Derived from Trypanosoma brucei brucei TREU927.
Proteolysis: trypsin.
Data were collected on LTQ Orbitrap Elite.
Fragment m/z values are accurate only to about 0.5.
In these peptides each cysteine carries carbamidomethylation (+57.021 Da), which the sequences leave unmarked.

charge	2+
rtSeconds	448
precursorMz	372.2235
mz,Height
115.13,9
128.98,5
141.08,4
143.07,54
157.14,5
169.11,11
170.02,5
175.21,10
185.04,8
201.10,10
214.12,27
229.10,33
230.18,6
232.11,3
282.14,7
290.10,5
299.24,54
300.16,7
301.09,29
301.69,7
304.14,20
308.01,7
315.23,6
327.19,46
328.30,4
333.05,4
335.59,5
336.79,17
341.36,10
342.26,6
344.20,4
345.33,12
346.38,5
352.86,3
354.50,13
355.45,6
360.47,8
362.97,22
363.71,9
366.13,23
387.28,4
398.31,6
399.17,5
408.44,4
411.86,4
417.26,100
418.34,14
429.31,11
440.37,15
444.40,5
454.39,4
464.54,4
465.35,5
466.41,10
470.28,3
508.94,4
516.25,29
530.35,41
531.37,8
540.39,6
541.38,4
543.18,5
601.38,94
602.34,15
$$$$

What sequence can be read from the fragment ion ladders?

Precursor record: m/z 372.2235 | charge 2+ | neutral mass 742.432 Da.

y ladder as read from the C-terminus, with water plus a proton (19.018) as the base:
y1 175.21: +156.19 = R
y2 304.14: +128.93 = E
y3 417.26: +113.12 = L/I
y4 530.35: +113.09 = L/I
y5 601.38: +71.03 = A
Subtracting the last y ion from MH+: 142.06 = a mass that would fit A + A

From a start of one proton (1.007), the b ions read from the N-terminal end:
b2 143.07: +142.06 = a mass that would fit A + A
b3 214.12: +71.05 = A
b4 327.19: +113.07 = L/I
b5 440.37: +113.18 = L/I
Last b ion to MH+ minus water: 285.06 = a mass that would fit E + R, or V + W

That gives [gap 142.06]ALLER; these steps do not settle the rest. Leu and Ile weigh the same, so both are written L.

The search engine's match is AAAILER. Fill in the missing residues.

AA weighs 142.074, for the gap of 142.06.
Whole peptide: calculated 742.434 Da, measured 742.432.

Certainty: very high, 99%
Fragment annotation:
  175.21 y1
  304.14 y2
  417.26 y3
  530.35 y4
  601.38 y5
  336.79 y6²⁺
  143.07 b2
  214.12 b3
  327.19 b4
  440.37 b5
  157.14 y1-H2O
  115.13 a2
  418.34 y3 iso1
  531.37 y4 iso1
  602.34 y5 iso1